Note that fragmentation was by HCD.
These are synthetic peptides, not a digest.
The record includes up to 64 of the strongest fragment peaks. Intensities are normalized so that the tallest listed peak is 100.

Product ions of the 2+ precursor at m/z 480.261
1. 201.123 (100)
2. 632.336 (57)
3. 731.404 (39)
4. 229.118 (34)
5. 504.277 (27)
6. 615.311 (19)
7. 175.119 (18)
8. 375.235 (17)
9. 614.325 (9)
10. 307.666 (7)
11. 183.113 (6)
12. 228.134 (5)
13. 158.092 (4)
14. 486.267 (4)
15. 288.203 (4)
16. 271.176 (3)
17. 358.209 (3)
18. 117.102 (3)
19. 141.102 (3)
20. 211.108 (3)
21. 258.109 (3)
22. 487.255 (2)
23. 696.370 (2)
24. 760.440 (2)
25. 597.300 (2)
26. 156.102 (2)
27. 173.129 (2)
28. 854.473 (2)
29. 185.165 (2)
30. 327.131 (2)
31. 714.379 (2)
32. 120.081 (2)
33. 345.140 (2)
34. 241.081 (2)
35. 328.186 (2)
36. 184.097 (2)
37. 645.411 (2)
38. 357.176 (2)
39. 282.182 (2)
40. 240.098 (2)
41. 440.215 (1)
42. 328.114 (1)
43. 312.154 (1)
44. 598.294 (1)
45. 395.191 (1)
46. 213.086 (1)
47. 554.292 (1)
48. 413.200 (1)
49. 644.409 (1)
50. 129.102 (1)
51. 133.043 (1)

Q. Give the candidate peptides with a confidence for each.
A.
  DLVQESLR - 0.99

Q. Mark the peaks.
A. {"201.123": "a2+", "632.336": "y5+", "731.404": "y6+", "229.118": "b2+", "504.277": "y4+", "615.311": "y5-NH3+", "175.119": "y1+", "375.235": "y3+", "614.325": "y5-H2O+", "307.666": "y5-H2O++", "228.134": "int VQ", "158.092": "y1-NH3+", "486.267": "y4-H2O+", "288.203": "y2+", "271.176": "y2-NH3+", "358.209": "y3-NH3+", "211.108": "b2-H2O+", "258.109": "int QE", "487.255": "y4-NH3+", "327.131": "int QES-H2O", "714.379": "y6-NH3+", "345.140": "int QES", "328.186": "b3+", "357.176": "int VQE", "240.098": "int QE-H2O"}